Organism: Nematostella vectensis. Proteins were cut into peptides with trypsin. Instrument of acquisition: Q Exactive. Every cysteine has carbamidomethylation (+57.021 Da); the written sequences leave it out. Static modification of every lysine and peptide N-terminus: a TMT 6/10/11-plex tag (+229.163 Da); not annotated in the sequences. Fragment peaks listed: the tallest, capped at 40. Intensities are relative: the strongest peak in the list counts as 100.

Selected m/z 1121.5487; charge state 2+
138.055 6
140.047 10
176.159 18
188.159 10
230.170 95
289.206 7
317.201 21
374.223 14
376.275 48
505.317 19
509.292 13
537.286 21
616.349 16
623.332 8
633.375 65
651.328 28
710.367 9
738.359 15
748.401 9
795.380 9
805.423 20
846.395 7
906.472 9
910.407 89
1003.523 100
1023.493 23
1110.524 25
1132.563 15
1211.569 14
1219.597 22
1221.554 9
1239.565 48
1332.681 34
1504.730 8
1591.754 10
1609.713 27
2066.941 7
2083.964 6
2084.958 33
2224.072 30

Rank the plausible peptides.
SGYNSGDLSEPTGDQEK (0.99)

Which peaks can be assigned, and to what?
376.28: y(1) | 505.32: y(2) | 633.38: y(3) | 748.40: y(4) | 805.42: y(5) | 906.47: y(6) | 1003.52: y(7) | 1132.56: y(8) | 1219.60: y(9) | 1332.68: y(10) | 1504.73: y(12) | 1591.75: y(13) | 317.20: b(1) | 374.22: b(2) | 537.29: b(3) | 651.33: b(4) | 738.36: b(5) | 795.38: b(6) | 910.41: b(7) | 1023.49: b(8) | 1110.52: b(9) | 1239.57: b(10) | 1609.71: b(14) | 616.35: y(3)-NH3 | 1221.55: b(10)-H2O | 289.21: a(1) | 509.29: a(3) | 623.33: a(4) | 710.37: a(5) | 1211.57: a(10) | 230.17: intact tag

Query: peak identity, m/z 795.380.
What appears at m/z 795.380 is b(6), namely the first 6 residues (SGYNSG), charge 1+.

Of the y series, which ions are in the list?
y1, y2, y3, y4, y5, y6, y7, y8, y9, y10, y12 and y13.